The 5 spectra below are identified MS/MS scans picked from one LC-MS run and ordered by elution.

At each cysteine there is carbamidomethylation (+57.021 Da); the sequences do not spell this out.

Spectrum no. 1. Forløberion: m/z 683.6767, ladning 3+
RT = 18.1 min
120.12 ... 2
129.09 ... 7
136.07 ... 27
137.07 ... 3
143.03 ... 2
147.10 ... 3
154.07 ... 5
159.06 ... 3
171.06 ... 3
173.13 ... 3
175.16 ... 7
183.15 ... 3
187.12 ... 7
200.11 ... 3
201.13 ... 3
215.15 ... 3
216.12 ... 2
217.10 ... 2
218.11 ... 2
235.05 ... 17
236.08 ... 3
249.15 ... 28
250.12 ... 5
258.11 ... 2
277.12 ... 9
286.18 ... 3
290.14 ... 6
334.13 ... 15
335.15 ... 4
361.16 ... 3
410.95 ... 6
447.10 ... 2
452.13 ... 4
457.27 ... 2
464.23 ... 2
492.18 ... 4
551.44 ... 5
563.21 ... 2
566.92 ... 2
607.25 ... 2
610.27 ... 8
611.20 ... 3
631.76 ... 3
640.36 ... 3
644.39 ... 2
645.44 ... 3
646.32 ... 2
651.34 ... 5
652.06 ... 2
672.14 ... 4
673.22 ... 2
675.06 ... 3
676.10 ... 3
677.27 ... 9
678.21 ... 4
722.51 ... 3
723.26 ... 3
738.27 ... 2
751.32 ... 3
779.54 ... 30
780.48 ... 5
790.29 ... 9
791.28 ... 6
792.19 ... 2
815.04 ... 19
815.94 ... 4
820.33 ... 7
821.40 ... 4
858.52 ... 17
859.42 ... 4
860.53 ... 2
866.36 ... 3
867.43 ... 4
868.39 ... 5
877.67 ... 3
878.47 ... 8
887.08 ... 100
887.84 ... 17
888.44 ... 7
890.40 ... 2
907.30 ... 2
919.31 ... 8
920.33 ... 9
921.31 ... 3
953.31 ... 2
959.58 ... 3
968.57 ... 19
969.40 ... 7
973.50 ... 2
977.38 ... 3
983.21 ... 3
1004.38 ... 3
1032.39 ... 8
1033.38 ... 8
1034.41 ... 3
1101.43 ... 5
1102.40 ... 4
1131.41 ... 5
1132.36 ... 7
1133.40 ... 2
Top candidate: LYGSAGGGREPPSPLSAGGYR
Reliability: 99%
PTMs: none; Bond coverage: 10 of 20; Residues the ladder does not order: G6-S13, S16-A17, G18-Y20
Assignments: 136.07 = imm(Y) | 175.16 = y1 | 249.15 = a2 | 277.12 = b2 | 334.13 = b3 | 452.13 = y4 | 492.18 = b5 | 610.27 = y6 | 611.20 = y6 iso1 | 723.26 = y7 | 779.54 = y16²⁺ | 790.29 = b17-H2O²⁺ | 815.04 = y17²⁺ | 820.33 = y8 | 821.40 = y8 iso1 | 858.52 = y18²⁺ | 887.08 = y19²⁺ | 968.57 = y20²⁺

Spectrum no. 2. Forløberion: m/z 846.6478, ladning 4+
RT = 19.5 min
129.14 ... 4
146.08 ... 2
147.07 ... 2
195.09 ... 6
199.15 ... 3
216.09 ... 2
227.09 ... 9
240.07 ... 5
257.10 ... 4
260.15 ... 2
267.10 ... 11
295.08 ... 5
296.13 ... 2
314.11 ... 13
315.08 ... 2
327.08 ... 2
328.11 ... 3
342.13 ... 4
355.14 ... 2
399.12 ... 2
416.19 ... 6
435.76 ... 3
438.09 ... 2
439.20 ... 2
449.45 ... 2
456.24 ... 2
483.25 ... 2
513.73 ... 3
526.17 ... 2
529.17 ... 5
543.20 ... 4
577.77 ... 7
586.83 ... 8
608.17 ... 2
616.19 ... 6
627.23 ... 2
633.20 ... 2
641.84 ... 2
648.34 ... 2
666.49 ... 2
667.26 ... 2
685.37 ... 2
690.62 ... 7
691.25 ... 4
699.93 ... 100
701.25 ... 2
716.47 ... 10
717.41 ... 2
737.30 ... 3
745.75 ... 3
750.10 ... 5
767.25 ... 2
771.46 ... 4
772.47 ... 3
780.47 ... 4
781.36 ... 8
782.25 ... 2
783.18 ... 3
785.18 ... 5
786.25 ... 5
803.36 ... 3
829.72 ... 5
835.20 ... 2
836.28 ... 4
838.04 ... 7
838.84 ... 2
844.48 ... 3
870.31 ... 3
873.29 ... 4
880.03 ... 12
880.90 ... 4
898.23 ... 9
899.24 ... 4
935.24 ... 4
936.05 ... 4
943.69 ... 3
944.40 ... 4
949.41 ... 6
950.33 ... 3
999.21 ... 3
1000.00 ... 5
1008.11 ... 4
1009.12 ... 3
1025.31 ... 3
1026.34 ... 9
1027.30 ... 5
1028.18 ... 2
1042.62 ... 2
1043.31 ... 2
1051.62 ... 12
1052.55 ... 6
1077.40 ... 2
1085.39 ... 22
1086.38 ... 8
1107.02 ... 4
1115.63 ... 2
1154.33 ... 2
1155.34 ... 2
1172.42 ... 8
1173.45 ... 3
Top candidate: GGEMDHSALQQQSQQAQQPQEKPDAQMFLK
Reliability: 99%
PTMs: none; Bond coverage: 10 of 29; Residues the ladder does not order: G1-H6, S7-A8, S13-Q15, A16-Q18, P19-K22, P23-D24, A25-F28, L29-K30
Assignments: 216.09 = a3 | 227.09 = b3-NH3 | 260.15 = y2 | 314.11 = b6²⁺ | 627.23 = b6 | 716.47 = y12²⁺ | 737.30 = y6 | 767.25 = b8-H2O | 785.18 = b8 | 880.03 = y15²⁺ | 898.23 = b9 | 899.24 = b9 iso1 | 949.41 = y8 | 950.33 = y8 iso1 | 1026.34 = b10 | 1027.30 = b10 iso1 | 1051.62 = y18²⁺

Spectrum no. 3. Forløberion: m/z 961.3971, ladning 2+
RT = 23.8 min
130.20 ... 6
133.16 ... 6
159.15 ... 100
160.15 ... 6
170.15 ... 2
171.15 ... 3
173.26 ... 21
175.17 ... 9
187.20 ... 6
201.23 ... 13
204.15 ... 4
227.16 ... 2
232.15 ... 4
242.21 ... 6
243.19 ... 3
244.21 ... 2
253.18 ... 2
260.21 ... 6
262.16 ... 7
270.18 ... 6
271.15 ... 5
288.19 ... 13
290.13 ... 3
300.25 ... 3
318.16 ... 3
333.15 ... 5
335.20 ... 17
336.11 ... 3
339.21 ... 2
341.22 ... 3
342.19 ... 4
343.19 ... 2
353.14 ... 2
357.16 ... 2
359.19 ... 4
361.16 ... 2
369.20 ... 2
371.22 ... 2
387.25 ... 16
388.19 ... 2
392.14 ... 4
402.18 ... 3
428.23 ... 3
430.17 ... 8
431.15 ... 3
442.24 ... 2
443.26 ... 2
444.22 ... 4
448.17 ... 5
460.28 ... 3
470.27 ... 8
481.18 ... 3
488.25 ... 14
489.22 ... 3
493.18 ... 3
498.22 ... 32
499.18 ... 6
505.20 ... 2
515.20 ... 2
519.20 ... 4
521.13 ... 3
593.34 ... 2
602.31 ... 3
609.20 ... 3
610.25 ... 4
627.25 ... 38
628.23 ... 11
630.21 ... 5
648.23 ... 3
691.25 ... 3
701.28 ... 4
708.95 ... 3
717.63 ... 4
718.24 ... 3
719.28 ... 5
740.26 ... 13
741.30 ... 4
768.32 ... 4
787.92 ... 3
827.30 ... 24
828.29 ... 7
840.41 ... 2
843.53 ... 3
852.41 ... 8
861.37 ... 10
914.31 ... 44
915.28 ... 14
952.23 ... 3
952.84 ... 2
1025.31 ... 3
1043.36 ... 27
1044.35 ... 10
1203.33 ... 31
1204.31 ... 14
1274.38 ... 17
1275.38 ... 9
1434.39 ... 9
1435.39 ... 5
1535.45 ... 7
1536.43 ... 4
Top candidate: SLWTCACESSIEYCR
Reliability: 99%
PTMs: only the fixed ones; Bond coverage: 13 of 14; Residues the ladder does not order: S1-L2
Assignments: 159.15 = imm(W) | 173.26 = a2 | 175.17 = y1 | 201.23 = b2 | 318.16 = y2-NH3 | 335.20 = y2 | 359.19 = a3 | 369.20 = b3-H2O | 387.25 = b3 | 388.19 = b3 iso1 | 460.28 = a4 | 470.27 = b4-H2O | 481.18 = y3-NH3 | 488.25 = b4 | 489.22 = b4 iso1 | 498.22 = y3 | 499.18 = y3 iso1 | 609.20 = y4-H2O | 610.25 = y4-NH3 | 627.25 = y4 | 628.23 = y4 iso1 | 630.21 = b5-H2O | 648.23 = b5 | 691.25 = a6 | 701.28 = b6-H2O | 719.28 = b6 | 740.26 = y5 | 741.30 = y5 iso1 | 827.30 = y6 | 828.29 = y6 iso1 | 852.41 = y13-H2O²⁺ | 861.37 = b7-H2O or y13²⁺ | 914.31 = y7 | 915.28 = y7 iso1 | 1025.31 = y8-H2O | 1043.36 = y8 | 1044.35 = y8 iso1 | 1203.33 = y9 | 1204.31 = y9 iso1 | 1274.38 = y10 | 1275.38 = y10 iso1 | 1434.39 = y11 | 1435.39 = y11 iso1 | 1535.45 = y12 | 1536.43 = y12 iso1

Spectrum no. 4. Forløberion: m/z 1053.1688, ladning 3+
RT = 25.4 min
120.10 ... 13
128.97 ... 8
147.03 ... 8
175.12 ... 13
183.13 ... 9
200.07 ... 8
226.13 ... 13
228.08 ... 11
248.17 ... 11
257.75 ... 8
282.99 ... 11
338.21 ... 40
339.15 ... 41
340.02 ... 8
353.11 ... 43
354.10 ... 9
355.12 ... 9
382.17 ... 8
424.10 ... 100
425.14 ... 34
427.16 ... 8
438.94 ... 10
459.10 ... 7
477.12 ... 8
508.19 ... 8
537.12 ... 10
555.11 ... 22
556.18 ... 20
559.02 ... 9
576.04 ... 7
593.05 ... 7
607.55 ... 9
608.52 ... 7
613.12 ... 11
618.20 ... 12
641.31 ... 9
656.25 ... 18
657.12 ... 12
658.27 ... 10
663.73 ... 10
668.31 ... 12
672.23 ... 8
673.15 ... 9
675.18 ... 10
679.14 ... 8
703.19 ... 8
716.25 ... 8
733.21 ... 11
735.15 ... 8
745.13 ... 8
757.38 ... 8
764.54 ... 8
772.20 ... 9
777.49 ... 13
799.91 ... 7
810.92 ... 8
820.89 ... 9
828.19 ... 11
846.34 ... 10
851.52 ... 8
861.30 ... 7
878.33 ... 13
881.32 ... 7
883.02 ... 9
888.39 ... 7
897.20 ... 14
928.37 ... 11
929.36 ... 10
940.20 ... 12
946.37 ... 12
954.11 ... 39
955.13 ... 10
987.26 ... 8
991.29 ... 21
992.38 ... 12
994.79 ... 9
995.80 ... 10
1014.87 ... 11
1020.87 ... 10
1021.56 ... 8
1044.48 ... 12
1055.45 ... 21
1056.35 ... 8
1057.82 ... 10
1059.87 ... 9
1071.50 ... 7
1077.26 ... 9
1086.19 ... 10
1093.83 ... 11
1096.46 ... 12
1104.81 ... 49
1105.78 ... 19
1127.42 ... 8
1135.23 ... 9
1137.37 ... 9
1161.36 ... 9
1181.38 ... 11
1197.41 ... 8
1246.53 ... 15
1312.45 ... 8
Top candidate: [Gln->pyro-Glu]-QQLAMLPGQPGAPSGSGSAQPPPGQQMHYTR
Reliability: 99%
PTMs: cyclisation to pyroglutamate on the N-terminus; Bond coverage: 8 of 30; Residues the ladder does not order: Q1-L3, P7-Q9, P10-S16, G17-P22, P23-T30
Assignments: 175.12 = y1 | 353.11 = b3 | 354.10 = b3 iso1 | 424.10 = b4 | 425.14 = b4 iso1 | 537.12 = b5-H2O | 555.11 = b5 | 668.31 = b6 | 828.19 = y15²⁺ | 946.37 = y7-NH3 | 1020.87 = b22²⁺ | 1104.81 = y22²⁺ | 1197.41 = y24²⁺ or y10-NH3

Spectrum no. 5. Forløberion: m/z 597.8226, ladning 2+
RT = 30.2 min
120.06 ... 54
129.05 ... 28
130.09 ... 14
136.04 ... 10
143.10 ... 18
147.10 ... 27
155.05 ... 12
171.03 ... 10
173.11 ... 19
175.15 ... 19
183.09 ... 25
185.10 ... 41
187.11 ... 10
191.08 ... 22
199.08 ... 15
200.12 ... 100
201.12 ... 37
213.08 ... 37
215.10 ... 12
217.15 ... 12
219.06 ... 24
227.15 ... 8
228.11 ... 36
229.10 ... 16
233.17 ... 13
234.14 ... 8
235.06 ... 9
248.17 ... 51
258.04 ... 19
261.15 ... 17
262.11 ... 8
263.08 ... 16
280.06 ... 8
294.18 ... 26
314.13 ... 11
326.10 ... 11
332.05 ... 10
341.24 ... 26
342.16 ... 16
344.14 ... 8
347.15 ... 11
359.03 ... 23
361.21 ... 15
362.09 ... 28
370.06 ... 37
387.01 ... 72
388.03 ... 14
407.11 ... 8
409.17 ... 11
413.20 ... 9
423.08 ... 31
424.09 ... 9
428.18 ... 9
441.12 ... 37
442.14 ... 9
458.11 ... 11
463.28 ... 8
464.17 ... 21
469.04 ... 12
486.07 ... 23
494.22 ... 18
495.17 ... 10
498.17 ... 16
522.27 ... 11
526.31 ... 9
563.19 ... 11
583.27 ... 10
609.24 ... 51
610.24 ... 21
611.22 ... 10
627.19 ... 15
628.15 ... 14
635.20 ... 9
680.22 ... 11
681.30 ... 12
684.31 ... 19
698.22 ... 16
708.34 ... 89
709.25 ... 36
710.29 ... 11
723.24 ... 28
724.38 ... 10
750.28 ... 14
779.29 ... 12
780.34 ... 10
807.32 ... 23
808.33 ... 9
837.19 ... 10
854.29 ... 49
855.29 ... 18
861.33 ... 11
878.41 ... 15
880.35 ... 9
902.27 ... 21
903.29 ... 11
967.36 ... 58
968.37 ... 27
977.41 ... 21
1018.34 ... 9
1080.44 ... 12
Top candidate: NLLMCVGLFK
Reliability: 99%
PTMs: only the fixed ones; Bond coverage: 6 of 9; Residues the ladder does not order: N1-L2, M4-V6
Assignments: 120.06 = imm(F) | 129.05 = y1-H2O | 147.10 = y1 | 200.12 = a2 | 228.11 = b2 | 294.18 = y2 | 341.24 = b3 | 407.11 = y3 | 464.17 = y4 | 854.29 = y7 | 855.29 = y7 iso1 | 967.36 = y8 | 968.37 = y8 iso1

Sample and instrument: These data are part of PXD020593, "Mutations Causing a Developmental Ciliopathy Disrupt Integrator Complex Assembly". The study's record names Drosophila melanogaster and Homo sapiens. Sample details: strain: S2. The enzyme used for digestion was trypsin. The mass spectrometer was Orbitrap Fusion. Fragment m/z values are accurate only to about 0.5.